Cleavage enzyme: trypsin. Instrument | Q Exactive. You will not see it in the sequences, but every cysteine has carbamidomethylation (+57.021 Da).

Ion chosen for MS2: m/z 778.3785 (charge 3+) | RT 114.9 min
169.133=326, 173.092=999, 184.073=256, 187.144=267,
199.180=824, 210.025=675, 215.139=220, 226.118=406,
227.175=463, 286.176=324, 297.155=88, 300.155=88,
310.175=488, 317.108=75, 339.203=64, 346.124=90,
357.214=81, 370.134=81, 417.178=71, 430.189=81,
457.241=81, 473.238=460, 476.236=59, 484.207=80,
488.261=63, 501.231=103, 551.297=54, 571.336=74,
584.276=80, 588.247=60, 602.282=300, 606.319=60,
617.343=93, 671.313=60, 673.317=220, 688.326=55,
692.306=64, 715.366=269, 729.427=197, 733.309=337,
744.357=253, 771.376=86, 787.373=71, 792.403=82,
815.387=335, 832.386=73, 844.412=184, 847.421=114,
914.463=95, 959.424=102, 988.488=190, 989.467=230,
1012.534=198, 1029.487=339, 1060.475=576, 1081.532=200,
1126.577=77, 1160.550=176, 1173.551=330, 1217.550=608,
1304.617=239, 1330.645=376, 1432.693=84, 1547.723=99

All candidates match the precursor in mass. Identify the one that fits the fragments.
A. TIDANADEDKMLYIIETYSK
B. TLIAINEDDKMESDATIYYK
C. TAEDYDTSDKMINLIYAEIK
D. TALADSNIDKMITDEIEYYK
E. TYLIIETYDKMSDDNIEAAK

D
Matched b and y ions stand at 1 for A, 3 for B, 1 for C, 16 for D and 1 for E.

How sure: almost certain
Marked peaks:
173.092 → b2
286.176 → b3
300.155 → internal-LAD
310.175 → y2
317.108 → internal-DSN
339.203 → b4-H2O
346.124 → internal-TDE
357.214 → b4
473.238 → y3
584.276 → y4-H2O
602.282 → y4
673.317 → b7
715.366 → y5
844.412 → y6
959.424 → y7
1060.475 → y8
1160.550 → b11
1173.551 → y9
1304.617 → y10
1432.693 → y11
1547.723 → y12